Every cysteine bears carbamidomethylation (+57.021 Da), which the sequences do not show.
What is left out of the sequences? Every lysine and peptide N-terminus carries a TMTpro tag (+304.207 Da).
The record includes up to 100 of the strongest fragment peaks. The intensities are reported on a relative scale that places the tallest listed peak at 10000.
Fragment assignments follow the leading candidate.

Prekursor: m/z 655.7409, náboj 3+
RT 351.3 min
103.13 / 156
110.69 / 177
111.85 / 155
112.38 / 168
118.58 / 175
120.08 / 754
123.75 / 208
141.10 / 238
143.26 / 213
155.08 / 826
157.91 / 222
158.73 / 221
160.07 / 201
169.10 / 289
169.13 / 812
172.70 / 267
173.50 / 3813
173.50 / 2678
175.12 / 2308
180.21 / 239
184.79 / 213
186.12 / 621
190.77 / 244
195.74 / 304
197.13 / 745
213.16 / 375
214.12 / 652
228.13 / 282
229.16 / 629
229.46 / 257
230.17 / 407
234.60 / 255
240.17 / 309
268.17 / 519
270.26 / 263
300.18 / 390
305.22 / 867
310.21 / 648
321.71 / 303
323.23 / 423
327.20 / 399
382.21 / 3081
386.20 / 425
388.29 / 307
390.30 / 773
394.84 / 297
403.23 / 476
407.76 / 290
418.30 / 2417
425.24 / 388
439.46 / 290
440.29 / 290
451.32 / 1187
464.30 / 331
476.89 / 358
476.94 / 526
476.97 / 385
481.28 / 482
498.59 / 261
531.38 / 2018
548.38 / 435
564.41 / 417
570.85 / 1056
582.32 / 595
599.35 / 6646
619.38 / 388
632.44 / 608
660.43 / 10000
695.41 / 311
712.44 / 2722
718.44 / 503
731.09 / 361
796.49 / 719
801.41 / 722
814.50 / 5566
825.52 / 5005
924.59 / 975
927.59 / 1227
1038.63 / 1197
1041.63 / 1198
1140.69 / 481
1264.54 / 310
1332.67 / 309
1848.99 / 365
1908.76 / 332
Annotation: 175.12 is y1; 403.23 is y3; 599.35 is y5; 300.18 is y5 2+; 712.44 is y6; 825.52 is y7; 924.59 is y8; 1038.63 is y9; 418.30 is b1; 531.38 is b2; 660.43 is b3; 814.50 is b5; 927.59 is b6; 1041.63 is b7; 1140.69 is b8; 386.20 is y3-NH3; 582.32 is y5-NH3; 695.41 is y6-NH3; 796.49 is b5-H2O; 390.30 is a1; 632.44 is a3; 155.08 is int PG; 169.13 is int PV-CO; 186.12 is int NV-CO; 197.13 is int PV; 213.16 is int VL; 214.12 is int NV; 228.13 is int LN; 268.17 is int PGL; 310.21 is int IPV; 327.20 is int LNV; 382.21 is int PGLN; 425.24 is int PVLD; 440.29 is int LNVL; 481.28 is int PGLNV; 305.22 is cleaved tag
Top hit: ILEPGLNVLIPVLDR
P(correct): 99%
Other candidates: -
Modifications: only the fixed ones; Explained intensity: 71%; Cleavages seen: 11 of 14; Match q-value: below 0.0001; Organism: Mus musculus; Neutral mass: 1964.201 Da

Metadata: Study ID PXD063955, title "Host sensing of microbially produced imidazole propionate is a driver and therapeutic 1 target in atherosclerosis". The analysed material came from Mus musculus. Proteins were cut into peptides with trypsin. The mass spectrometer used was Orbitrap Fusion, with HCD as the fragmentation method.